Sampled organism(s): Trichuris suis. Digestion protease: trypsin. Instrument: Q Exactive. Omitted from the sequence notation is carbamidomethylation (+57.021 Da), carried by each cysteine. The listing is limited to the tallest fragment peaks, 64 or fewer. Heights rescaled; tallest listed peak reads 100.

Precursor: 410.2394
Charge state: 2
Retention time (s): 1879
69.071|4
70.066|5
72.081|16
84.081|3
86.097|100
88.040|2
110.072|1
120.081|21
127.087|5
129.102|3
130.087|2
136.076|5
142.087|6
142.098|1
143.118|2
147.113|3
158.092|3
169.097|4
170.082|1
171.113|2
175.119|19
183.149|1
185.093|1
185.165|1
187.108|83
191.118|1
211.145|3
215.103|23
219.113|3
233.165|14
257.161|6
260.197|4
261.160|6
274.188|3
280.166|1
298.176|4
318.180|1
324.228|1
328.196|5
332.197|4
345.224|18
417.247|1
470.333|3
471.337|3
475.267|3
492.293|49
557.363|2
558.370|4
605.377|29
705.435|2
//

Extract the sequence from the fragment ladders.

For the precursor at m/z 410.2394 in charge state 2+, the neutral mass is 818.464 Da.

For the y series, read from the C-terminus and start from water plus a proton (19.018):
y1 175.119: +156.101 = R
y2 274.188: +99.069 = V
y3 345.224: +71.036 = A
y4 492.293: +147.069 = F
y5 605.377: +113.084 = L/I
From the last y ion to the whole peptide (MH+): 214.09 = a gap (could be D + V, in either order)

The steps fix [214.09 Da]LFAVR, where a mass stands for residues that they leave open. I and L are not distinguished.

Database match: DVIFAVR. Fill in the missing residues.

214.09: DV, 214.095 by calculation
Whole peptide: calculated 818.465 Da, measured 818.464.

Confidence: 99%
Ion assignments: V immonium 72.081; L/I immonium 86.097; a1 88.040; F immonium 120.081; int. AV-CO 143.118; y1-NH3 158.092; int. AV 171.113; y1 175.119; a2 187.108; int. FA-CO 191.118; b2 215.103; int. FA 219.113; int. IF-CO 233.165; y2-NH3 257.161; int. IF 261.160; y2 274.188; int. FAV 318.180; y3-NH3 328.196; int. IFA 332.197; y3 345.224; y4-NH3 475.267; y4 492.293; y5 605.377